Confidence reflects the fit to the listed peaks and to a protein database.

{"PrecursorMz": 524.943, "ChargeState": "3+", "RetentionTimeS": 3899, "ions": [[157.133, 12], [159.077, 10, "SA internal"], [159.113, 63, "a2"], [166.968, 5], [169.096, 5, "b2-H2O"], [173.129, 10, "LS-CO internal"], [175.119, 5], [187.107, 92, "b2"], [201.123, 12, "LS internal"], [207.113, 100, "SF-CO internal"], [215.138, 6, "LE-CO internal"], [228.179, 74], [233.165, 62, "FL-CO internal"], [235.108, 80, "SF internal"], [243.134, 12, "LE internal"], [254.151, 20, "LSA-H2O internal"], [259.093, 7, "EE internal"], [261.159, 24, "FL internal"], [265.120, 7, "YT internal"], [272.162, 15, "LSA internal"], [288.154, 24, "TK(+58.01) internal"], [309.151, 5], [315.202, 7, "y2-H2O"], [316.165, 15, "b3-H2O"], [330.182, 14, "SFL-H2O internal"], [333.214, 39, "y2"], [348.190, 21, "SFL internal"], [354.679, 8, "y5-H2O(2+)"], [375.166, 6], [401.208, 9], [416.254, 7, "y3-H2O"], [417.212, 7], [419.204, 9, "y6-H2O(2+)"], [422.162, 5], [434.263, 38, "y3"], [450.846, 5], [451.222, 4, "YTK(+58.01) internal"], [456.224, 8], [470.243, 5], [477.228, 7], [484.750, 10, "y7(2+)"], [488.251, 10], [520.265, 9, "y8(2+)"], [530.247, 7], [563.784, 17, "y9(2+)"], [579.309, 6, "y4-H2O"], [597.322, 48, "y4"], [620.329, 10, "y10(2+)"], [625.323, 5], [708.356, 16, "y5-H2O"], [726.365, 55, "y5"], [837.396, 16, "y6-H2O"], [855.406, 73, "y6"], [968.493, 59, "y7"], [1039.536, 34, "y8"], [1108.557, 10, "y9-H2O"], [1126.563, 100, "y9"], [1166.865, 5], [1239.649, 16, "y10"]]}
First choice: VSFLSALEEYTK(+58.01)K - 65%; alternatively VSFLSALEEYTKK(+58.01) - 10%
The peaks do not settle the modification site.
Measured neutral mass: 1571.807 Da

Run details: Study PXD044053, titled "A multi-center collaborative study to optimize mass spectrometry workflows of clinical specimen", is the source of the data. The material is from Homo sapiens. Enzyme used for proteolysis: trypsin. MS2 fragmentation method: HCD.